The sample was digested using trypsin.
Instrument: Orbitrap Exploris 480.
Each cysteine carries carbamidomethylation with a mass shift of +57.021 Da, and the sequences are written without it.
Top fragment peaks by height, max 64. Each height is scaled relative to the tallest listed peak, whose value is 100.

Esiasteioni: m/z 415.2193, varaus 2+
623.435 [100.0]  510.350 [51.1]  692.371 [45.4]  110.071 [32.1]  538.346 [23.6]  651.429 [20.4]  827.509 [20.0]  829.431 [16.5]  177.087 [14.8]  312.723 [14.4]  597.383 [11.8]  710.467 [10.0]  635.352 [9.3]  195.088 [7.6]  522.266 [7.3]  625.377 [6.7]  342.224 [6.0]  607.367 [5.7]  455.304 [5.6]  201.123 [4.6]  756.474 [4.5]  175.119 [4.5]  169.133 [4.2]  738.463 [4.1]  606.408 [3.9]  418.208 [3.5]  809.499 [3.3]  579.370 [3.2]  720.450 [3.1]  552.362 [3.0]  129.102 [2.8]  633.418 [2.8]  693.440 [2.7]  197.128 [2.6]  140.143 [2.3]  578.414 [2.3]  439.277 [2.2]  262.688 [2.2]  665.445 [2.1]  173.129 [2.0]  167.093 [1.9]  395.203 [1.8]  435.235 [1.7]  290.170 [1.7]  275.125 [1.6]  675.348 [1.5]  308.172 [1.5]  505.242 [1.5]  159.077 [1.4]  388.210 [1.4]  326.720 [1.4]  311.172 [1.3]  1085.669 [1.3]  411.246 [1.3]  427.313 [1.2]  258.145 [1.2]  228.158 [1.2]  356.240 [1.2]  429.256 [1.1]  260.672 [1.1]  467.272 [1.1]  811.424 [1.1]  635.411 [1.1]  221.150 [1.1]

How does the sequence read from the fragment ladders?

The precursor at m/z 415.2193 with charge 2+ has a neutral mass of 828.424 Da.

y series, C-terminal end first, starting from the mass of water plus a proton (19.018):
y1 175.119: +156.101 = R
y3 435.235: +260.116 = a gap, perhaps L/I + M(+15.99), or P + Y
y4 522.266: +87.031 = S
y5 635.352: +113.086 = L/I
y6 692.371: +57.019 = G
Taking the last y ion from MH+ leaves 137.06 = H

The b ladder begins at 1.007 (a proton) and is read from the N-terminus:
b2 195.088: +194.081 = a gap, perhaps G + H
b3 308.172: +113.084 = L/I
b4 395.203: +87.031 = S
Remaining mass between the last b ion and MH+ - H2O: 416.22 = a stretch that the mass alone does not identify

Partial sequence: HGLS[gap 260.116]R. I and L are not distinguished.

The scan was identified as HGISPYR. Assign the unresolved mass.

PY accounts for the 260.116 gap (calc. 260.116).
Its calculated mass is 828.424 Da, and the precursor gives 828.424.

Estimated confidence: 99%
Peak labels: 692.371 y6 | 110.071 H immonium | 829.431 parent | 635.352 y5 | 195.088 b2 | 522.266 y4 | 175.119 y1 | 418.208 y3-NH3 | 167.093 a2 | 395.203 b4 | 435.235 y3 | 675.348 y6-NH3 | 308.172 b3 | 505.242 y4-NH3 | 258.145 GIS internal